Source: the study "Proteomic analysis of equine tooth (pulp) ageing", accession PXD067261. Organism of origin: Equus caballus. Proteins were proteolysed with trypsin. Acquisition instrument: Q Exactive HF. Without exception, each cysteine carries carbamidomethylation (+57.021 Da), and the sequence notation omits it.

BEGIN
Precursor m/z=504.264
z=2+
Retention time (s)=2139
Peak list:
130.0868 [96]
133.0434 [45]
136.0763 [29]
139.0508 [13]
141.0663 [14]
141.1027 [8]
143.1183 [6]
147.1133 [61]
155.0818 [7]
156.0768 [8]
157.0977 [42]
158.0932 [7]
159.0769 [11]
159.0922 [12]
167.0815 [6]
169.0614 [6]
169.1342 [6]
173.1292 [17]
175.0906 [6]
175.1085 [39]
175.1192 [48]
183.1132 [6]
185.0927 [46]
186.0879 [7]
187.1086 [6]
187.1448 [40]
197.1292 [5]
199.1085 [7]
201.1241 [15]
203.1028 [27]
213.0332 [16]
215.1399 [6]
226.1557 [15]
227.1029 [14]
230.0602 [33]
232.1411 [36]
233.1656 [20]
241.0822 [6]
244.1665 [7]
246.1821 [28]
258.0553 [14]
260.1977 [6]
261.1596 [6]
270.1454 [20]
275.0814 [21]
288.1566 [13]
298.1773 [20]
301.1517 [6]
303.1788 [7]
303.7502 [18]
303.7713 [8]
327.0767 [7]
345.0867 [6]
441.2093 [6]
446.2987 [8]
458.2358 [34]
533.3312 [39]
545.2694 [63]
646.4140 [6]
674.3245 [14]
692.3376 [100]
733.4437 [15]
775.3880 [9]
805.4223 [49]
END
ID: CNSLSSLVK
How sure: 95%
Elemental formula: C41H74N12O15S; Calculated monoisotopic mass: 1006.5117 Da; Organism: Equus caballus
Annotated peaks:
mz,ion
130.0868,y1-NH3
133.0434,a1
147.1133,y1
215.1399,y4-NH3++
246.1821,y2
258.0553,b2-NH3
270.1454,int. SLS-H2O
275.0814,b2
288.1566,int. SLS
345.0867,b3-NH3
446.2987,y4
533.3312,y5
646.4140,y6
733.4437,y7
Probably mixed in: TTIFSPEGR (2+, m/z 504.26): y1 175.1192, b2 203.1028, y2 232.1411, y4 458.2358, y5 545.2694, y6 692.3376, y7 805.4223